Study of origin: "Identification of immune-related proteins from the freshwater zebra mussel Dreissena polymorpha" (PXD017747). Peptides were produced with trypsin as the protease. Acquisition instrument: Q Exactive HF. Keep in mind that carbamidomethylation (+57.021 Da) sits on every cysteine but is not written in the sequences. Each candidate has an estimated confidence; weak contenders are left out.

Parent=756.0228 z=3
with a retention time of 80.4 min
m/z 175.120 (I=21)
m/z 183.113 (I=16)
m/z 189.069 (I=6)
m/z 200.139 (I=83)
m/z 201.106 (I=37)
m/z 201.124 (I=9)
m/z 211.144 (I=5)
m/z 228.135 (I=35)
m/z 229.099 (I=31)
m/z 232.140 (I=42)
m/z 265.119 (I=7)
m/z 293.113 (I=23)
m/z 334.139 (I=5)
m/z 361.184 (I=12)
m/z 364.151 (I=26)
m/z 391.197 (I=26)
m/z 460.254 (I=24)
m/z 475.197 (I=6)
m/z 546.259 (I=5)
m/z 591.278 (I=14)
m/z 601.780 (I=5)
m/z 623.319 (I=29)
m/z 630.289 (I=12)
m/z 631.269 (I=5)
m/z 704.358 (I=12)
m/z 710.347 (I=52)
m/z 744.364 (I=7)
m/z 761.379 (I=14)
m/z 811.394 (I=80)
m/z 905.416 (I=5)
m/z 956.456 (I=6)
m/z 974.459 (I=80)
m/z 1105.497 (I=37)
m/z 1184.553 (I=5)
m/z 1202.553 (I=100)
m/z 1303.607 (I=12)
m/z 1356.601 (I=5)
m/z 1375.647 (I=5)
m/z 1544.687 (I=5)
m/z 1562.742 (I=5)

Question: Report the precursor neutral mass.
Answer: (m/z − 1.00728) × 3 = 2265.047 Da.

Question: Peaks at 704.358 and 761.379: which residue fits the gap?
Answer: The gap amounts to 57.021; the matching residue is glycine (G) at residue mass 57.021.

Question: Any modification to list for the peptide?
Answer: No.

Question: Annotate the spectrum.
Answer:
mz,ion
175.120,y1 +R
232.140,y2 +G
361.184,y3 +E
460.254,y4 +V
623.319,y5 +Y
710.347,y6 +S
811.394,y7 +T
974.459,y8 +Y
1105.497,y9 +M
1202.553,y10 +P
601.780,y10^2
1303.607,y11 +T
228.135,b2 +NL
391.197,b3 +Y
591.278,b5 +EA
704.358,b6 +I
761.379,b7 +G
956.456,y8-H2O
1184.553,y10-H2O
1544.687,y14-H2O
744.364,b7-NH3
200.139,a2
189.069,int GM
201.106,int PM-CO
229.099,int PM
265.119,int YT
293.113,int YE
364.151,int YEA

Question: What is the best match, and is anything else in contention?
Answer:
1) NLYEAIGMATPMYTSYVEGR - 0.99

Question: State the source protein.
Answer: Ig-like domain-containing protein (DPMN_093215, A0A9D4R1N1), residues 198 to 217.

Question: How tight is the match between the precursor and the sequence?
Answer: Compared with the calculated m/z (756.0221), the error amounts to +0.9 ppm.

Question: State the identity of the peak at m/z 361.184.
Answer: m/z 361.184 represents y3, namely the last 3 residues (EGR), charge 1+.